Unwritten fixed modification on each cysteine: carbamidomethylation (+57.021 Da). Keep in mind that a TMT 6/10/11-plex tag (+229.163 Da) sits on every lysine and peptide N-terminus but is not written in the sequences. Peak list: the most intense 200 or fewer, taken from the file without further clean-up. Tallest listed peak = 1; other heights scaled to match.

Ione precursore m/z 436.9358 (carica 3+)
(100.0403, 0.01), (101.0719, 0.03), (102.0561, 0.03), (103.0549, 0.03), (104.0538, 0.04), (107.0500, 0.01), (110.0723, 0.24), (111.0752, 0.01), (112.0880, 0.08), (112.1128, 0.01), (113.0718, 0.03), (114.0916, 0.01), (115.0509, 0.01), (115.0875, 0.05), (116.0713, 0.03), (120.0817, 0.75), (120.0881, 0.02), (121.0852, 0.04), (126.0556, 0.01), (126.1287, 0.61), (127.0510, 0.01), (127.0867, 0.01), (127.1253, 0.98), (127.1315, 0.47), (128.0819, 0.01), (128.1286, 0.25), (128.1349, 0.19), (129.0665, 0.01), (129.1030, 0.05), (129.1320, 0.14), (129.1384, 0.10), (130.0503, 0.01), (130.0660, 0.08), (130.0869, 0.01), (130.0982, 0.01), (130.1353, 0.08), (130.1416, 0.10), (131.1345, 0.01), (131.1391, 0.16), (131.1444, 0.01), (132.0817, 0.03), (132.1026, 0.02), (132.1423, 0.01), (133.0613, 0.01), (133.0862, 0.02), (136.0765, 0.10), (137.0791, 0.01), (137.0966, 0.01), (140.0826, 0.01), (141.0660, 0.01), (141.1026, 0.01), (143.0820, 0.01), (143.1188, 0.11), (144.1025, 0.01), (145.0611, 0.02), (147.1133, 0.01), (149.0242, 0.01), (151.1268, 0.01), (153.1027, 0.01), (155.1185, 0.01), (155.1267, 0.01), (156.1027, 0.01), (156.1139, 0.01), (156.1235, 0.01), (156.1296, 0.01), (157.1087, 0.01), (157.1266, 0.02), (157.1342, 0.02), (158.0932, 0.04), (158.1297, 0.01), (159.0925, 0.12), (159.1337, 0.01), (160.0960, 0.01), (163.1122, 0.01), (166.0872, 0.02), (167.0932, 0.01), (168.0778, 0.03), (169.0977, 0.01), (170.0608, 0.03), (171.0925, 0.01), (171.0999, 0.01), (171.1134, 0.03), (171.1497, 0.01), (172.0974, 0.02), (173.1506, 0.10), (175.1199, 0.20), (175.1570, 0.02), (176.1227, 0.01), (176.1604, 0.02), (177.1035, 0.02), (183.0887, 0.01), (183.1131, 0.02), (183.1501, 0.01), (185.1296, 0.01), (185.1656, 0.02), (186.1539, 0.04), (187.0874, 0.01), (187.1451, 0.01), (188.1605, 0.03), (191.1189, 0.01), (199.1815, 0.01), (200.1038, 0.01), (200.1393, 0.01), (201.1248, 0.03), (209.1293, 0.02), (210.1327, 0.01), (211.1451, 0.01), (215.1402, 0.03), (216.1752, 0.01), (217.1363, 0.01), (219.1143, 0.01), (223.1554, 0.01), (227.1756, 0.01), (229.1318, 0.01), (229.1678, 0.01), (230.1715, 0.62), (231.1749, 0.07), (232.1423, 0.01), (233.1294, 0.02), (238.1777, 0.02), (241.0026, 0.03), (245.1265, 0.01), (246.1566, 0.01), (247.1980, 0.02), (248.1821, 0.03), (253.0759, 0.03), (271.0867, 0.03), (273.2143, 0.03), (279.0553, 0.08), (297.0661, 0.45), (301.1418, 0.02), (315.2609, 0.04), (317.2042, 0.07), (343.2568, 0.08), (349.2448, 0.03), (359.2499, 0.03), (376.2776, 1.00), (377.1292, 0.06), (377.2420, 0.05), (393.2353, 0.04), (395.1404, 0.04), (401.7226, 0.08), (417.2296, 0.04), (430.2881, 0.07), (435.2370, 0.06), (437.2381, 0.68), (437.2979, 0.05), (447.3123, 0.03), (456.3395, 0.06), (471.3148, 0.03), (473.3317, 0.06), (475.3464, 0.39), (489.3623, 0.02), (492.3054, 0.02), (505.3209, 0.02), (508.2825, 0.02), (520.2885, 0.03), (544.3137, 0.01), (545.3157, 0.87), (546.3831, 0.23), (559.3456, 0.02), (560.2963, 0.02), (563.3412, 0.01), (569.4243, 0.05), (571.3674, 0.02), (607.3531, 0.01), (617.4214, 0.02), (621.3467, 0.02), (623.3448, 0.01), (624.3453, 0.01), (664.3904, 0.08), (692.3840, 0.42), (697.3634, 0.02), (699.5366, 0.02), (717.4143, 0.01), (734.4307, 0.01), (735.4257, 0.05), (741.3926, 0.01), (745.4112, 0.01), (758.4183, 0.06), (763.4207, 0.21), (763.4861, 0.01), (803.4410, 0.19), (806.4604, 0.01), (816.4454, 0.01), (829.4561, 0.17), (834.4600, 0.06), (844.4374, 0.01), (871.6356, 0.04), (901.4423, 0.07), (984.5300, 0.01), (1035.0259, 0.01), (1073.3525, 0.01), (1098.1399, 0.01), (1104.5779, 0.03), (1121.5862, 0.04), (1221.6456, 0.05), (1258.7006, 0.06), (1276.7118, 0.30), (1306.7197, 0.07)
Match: SLDFAAVK, probability 99%
Modified residues: only the fixed ones | Monoisotopic mass: 1307.7855 Da | Precursor mass error: +0.1 ppm | Share of listed intensity explained: 58% | Cleavages seen: 7 of 7 | From protein: Catalase-peroxidase (katG, Q0K815) | Neutral mass: 1307.786 Da | Stretches of unproven order: none
Peak assignments:
- 115.0875: int. AA-28
- 120.0817: imm. F
- 121.0852: imm. F+i
- 126.1287: tag reporter
- 127.1253: tag reporter
- 127.1315: tag reporter
- 128.1286: tag reporter
- 128.1349: tag reporter
- 129.1320: tag reporter
- 129.1384: tag reporter
- 130.1353: tag reporter
- 130.1416: tag reporter
- 131.1345: tag reporter
- 131.1391: tag reporter
- 131.1444: tag reporter
- 143.0820: int. AA
- 143.1188: int. AV-28
- 171.1134: int. AV
- 191.1189: int. FA-28
- 219.1143: int. FA
- 230.1715: tag ion
- 231.1749: tag ion+i
- 238.1777: y2(2+)
- 317.2042: b1
- 359.2499: y1-17
- 376.2776: y1
- 430.2881: b2
- 475.3464: y2
- 545.3157: b3
- 546.3831: y3
- 617.4214: y4
- 664.3904: a4
- 692.3840: b4
- 735.4257: a5
- 745.4112: b5-18
- 763.4207: b5
- 806.4604: a6
- 816.4454: b6-18
- 834.4600: b6

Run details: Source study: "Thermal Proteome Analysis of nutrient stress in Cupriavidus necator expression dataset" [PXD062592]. The sample material stems from Cupriavidus necator H16. Sample conditions: strain: H16; material: cells. The digestion used trypsin. Mass spectrometer: Q Exactive. Multiply charged fragments may be listed at their singly charged m/z, since the data were charge-deconvoluted.